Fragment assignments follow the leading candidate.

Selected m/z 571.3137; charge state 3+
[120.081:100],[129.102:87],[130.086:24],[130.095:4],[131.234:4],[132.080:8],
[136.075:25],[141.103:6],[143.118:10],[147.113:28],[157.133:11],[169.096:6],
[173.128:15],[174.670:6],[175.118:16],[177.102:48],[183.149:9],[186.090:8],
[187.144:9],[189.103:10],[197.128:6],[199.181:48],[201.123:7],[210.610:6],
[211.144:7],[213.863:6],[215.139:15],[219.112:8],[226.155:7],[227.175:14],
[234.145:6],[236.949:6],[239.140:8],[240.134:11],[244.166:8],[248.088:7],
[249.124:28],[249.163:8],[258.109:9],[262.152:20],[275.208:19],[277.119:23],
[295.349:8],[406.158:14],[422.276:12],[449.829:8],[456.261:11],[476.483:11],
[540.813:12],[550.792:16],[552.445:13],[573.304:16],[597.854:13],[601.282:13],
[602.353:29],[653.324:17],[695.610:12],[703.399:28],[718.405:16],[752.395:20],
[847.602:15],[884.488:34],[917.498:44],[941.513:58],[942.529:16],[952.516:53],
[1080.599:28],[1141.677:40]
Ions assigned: y(1) = 147.11 | y(2) = 275.21 | y(8) = 952.52 | y(9) = 1080.60 | y(9)²⁺ = 540.81 | y(12)²⁺ = 718.41 | b(2) = 277.12 | b(3) = 406.16 | y(1)-H2O = 129.10 | y(1)-NH3 = 130.09 | a(2) = 249.12 | imm. F = 120.08
Likeliest peptide: FEEIIKETSNFVKK (prob. 0.90)
Modified residues: none | Formula: C79H126N18O24 | Monoisotopic mass: 1710.9192 Da | Precursor mass error: +0.0 ppm | Explained intensity: 34% | Bond coverage: 6 of 13 | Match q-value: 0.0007 | Protein: Elongation factor 1-alpha 1 (TEF1, P0CY35) | Protein positions: 165-178 | Species: Candida albicans | Observed mass: 1710.919 Da | Stretches of unproven order: F1-E2, E7-V12

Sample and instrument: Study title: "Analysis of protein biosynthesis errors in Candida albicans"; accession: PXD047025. This one is from Candida albicans. Experimental condition: strain: T0; genotype: wild type; material: cells; medium: YPD; time: exponential phase (OD 1.0-1.5). The peptides come from proteins digested with trypsin. The mass spectrometer used for acquisition was Q Exactive.